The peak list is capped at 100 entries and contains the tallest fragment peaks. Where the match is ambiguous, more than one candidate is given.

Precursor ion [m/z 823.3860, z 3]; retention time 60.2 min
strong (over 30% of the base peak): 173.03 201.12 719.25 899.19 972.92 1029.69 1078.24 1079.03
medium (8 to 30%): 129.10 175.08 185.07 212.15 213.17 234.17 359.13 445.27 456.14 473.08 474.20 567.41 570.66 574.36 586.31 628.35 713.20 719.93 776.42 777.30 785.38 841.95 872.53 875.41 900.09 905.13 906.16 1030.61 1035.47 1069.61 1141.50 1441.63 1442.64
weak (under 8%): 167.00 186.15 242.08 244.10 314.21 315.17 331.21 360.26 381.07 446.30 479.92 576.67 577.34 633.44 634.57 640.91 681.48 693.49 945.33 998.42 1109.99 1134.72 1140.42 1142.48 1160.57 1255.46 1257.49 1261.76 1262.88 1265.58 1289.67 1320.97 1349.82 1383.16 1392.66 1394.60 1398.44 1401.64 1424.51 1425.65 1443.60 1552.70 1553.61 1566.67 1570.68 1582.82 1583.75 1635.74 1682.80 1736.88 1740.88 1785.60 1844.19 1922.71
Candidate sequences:
  SLLPNFNLQGEDHQEGDEAGAAR	0.99
Error: -0.1 ppm; Explained intensity: 52%; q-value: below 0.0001; Taxon: Xenopus laevis; Stretches of unproven order: S1-L2, G10-E11, H13-Q14, E15-D17, A19-A22
Fragment assignments:
a2 173.03
y1 175.08
b2 201.12
b3 314.21
y11^3+ 381.07
y5 445.27
y11^2+ 570.66
y6 574.36
y12^2+ 628.35
y20-18^3+ or y14-17^2+ 713.20
y20^3+ 719.25
y15-18^2+ 776.42
y15^2+ 785.38
y16^2+ 841.95
y9 875.41
y17^2+ 899.19
y18^2+ 972.92
y19^2+ 1029.69
y20^2+ 1078.24
y21^2+ 1134.72
y11 1140.42
y12 1255.46
y14 1441.63
y15-17 1552.70
y15-17 isotope 1553.61
y16 1682.80

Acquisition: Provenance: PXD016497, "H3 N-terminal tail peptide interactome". The sample derives from Xenopus laevis. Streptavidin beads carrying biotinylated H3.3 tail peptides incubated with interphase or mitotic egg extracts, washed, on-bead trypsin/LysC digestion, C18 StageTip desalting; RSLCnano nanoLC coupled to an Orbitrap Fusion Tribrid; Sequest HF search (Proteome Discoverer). Conditions of this sample: material: egg extract; extract: biotinylated H3.3 N-terminal tail peptide pull-down, streptavidin beads. The digestion used trypsin. The experiment used HCD for fragmentation. MS2 resolution: low (0.5 m/z tolerance).